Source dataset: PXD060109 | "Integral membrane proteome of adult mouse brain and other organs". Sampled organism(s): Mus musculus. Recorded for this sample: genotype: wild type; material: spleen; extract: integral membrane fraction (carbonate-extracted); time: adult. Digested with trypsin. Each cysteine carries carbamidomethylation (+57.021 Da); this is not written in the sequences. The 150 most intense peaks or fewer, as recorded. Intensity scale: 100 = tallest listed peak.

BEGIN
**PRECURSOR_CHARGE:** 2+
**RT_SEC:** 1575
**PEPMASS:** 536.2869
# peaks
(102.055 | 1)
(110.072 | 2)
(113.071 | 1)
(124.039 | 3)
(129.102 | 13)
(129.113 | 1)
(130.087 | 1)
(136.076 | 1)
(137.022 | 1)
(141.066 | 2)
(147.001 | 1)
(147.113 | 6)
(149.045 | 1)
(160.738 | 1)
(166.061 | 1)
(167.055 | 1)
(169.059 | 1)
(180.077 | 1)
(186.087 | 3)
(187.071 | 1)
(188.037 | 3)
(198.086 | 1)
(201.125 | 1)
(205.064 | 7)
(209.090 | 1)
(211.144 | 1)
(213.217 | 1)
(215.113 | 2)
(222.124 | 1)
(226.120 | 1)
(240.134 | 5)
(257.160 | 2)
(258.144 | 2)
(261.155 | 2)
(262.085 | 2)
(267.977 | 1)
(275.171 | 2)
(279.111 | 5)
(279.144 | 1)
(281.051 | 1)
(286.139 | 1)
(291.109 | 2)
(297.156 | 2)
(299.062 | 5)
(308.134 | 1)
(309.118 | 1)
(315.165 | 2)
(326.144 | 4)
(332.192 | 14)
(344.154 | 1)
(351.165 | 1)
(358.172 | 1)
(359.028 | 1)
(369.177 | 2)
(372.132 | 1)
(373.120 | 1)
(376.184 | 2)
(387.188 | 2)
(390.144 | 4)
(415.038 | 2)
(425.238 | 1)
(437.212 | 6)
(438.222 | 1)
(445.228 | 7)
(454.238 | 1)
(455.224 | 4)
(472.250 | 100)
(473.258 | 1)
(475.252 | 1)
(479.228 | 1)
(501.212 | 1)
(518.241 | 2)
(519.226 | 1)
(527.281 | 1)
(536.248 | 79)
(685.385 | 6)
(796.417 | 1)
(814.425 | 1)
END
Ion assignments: 147.113 y1, 261.155 y2, 376.184 y3, 475.252 y4, 685.385 y6, 814.425 y7, 258.144 b2, 387.188 b3, 129.102 y1-H2O, 130.087 y1-NH3, 358.172 y3-H2O, 796.417 y7-H2O, 240.134 b2-H2O, 369.177 b3-H2O, 454.238 b8-H2O^2+, 102.055 a1, 527.281 prec-H2O^2+
Ranked matches:
  EKEPIVDNK [0.90]
PTMs: none; Molecular formula: C46H78N12O17; Mass error: -1.4 ppm; Explained intensity: 14%; Bonds covered: 6 of 8; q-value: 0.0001; Source protein: Spectrin alpha chain, erythrocytic 1 (Spta1, P08032); Taxon: Mus musculus